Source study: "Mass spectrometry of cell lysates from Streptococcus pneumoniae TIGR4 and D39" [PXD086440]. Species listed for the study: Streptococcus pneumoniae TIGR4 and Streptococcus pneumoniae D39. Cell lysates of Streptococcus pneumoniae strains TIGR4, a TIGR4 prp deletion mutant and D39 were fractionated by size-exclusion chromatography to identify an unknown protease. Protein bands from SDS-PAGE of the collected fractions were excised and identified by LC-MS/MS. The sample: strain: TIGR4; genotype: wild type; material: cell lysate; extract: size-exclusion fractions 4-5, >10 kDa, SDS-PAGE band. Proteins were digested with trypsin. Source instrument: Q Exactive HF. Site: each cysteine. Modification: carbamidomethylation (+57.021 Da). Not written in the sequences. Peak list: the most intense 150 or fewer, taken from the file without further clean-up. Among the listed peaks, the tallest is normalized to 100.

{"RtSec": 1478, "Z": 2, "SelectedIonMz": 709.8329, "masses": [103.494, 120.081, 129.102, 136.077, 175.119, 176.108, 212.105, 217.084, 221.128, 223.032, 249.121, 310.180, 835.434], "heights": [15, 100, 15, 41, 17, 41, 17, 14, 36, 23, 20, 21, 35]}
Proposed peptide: FTDGYGPNASVYK
Confidence: probable
Mods: none
Molecular formula: C65H91N15O21
Theoretical neutral mass: 1417.6514 Da
Precursor error: -0.1 ppm
Intensity explained: 71%
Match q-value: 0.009
Protein: Single-stranded-DNA-specific exonuclease RecJ (recJ, A0A0H2ZRL7)
Residues: 120-132
Taxon: Streptococcus pneumoniae
Observed mass: 1417.651 Da
Order not shown by the fragments: F1-T2, D3-Y5, G6-V11, Y12-K13
Interpreted peaks:
120.081  imm F
136.077  imm Y
221.128  a(2)
835.434  y(8)
310.180  y(2)
249.121  b(2)
129.102  y(1)-H2O
217.084  int(TD)